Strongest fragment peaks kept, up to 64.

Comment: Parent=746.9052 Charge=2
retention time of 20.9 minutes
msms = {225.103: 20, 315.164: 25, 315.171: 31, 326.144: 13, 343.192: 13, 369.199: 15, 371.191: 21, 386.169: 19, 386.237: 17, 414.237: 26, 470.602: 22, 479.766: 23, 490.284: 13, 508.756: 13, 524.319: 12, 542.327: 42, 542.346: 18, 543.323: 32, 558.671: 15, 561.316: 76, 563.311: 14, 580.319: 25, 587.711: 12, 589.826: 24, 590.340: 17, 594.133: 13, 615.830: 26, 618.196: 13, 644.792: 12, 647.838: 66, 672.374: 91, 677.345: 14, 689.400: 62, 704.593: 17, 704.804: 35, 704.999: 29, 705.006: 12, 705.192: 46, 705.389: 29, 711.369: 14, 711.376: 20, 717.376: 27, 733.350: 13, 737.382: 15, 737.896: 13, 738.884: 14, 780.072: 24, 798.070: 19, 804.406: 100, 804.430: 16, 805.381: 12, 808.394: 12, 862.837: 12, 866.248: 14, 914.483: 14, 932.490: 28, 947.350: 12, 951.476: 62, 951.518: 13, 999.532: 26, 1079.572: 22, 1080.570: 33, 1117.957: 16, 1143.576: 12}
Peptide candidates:
1. AKDVKFGADARALM (prob. 0.99)
Mods: none; Calculated monoisotopic mass: 1491.7868 Da; Precursor mass error: +6.1 ppm; Intensity explained: 43%; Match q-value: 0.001; Precursor neutral mass: 1491.796 Da; Stretches of unproven order: K2-D3, G7-D9
Peak assignments: b3 (315.164), b4 (414.237), y4 (490.284), b5-H2O (524.319), b5 (542.327), y5 (561.316), b11^2+ (580.319), y11^2+ (589.826), b12^2+ (615.830), b13^2+ (672.374), b6 (689.400), y13^2+ (711.376), precursor-H2O^2+ (737.896), y8 (804.406), b9-H2O (914.483), b9 (932.490), y9 (951.476), y10 (1079.572)

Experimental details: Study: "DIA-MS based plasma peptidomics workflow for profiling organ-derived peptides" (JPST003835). The sample was taken from Mus musculus. Recorded for this sample: material: liver; extract: endogenous peptide extract. Measurement was carried out with no protease digestion. The measurements were made on timsTOF HT.